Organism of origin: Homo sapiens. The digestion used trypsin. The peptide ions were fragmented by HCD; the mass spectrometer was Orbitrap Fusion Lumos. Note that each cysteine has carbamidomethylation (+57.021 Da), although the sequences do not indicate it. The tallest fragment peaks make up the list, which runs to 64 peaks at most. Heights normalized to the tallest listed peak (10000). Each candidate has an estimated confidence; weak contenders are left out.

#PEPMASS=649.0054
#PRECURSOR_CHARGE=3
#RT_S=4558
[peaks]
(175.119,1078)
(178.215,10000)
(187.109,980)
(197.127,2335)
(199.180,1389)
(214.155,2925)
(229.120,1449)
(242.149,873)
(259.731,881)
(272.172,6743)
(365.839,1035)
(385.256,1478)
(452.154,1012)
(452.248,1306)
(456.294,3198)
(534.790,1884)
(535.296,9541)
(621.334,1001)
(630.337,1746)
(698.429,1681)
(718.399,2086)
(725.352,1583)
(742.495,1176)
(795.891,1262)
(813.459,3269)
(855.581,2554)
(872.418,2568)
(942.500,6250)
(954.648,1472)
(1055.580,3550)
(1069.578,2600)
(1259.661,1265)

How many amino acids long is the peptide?
A total of 16 residues.

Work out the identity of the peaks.
175.12	y1 +R
272.17	y2 +P
385.26	y3 +L
456.29	y4 +A
698.43	y5 +K[+114.0429]
813.46	y6 +D
942.50	y7 +E
1055.58	y8 +L
1259.66	y10 +GF
630.34	y10(2+)
795.89	y13(2+) +DSE
242.15	b2 +QL
621.33	y10-H2O(2+)
452.25	b4-H2O
725.35	b7-H2O
872.42	b8-H2O
214.16	a2
229.12	int. LD

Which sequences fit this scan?
  QLLDSEGFLEDK[+114.0429]ALPR | 0.99

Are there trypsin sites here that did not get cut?
None present.

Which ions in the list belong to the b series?
b2.

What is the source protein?
TBC1 domain family member 9B (TBC1D9B, Q66K14), residues 251 to 266.

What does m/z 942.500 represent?
That's y7 at m/z 942.500, in other words the last 7 residues (EDKALPR), charge 1+.